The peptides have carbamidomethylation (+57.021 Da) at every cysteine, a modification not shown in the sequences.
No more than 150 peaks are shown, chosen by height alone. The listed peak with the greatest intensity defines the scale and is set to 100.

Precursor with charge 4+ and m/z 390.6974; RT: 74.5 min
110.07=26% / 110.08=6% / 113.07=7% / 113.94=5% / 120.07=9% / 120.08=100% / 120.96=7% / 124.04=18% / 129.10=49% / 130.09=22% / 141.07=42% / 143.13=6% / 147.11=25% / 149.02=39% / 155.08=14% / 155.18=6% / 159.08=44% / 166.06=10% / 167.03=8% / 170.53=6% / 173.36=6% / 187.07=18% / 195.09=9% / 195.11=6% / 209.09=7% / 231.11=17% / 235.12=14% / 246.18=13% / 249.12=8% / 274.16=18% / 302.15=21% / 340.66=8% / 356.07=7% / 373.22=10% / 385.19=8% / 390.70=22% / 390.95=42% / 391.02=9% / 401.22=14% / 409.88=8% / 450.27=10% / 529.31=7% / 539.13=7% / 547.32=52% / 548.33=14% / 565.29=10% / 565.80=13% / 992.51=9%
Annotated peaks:
- y1 +K, 147.11
- y2 +V, 246.18
- y4 +GF, 450.27
- y5 +P, 547.32
- y5++, 274.16
- y9, 992.51
- y10++ +H, 565.29
- b2 +GE, 187.07
- y1-H2O, 129.10
- y1-NH3, 130.09
- a2, 159.08
- prec++++, 390.70
- int PG, 155.08
- int HG, 195.09
- int PH, 235.12
- int PGF, 302.15
- int PGFV, 401.22
- imm(H), 110.07
- imm(F), 120.08
- prec++++ isotope, 390.95
- y5 isotope, 548.33
- y10++ isotope, 565.80
Likeliest peptide: GEFPHGMKEPGFVK
Probability correct: 99%
Formula: C72H106N18O19S | Theoretical neutral mass: 1558.7602 Da | Share of listed intensity explained: 67% | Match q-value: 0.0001 | Precursor neutral mass: 1558.760 Da | Order not fixed by the main ion series: G1-E2, F3-P4, G6-E9, G11-F12

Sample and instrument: Species in the dataset: Leishmania tarentolae and Trypanosoma cruzi cruzi. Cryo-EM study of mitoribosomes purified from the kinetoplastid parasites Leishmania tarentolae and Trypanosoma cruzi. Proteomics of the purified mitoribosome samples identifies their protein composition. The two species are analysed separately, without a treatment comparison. The protease here was trypsin. Mass spectrometer used: Q Exactive.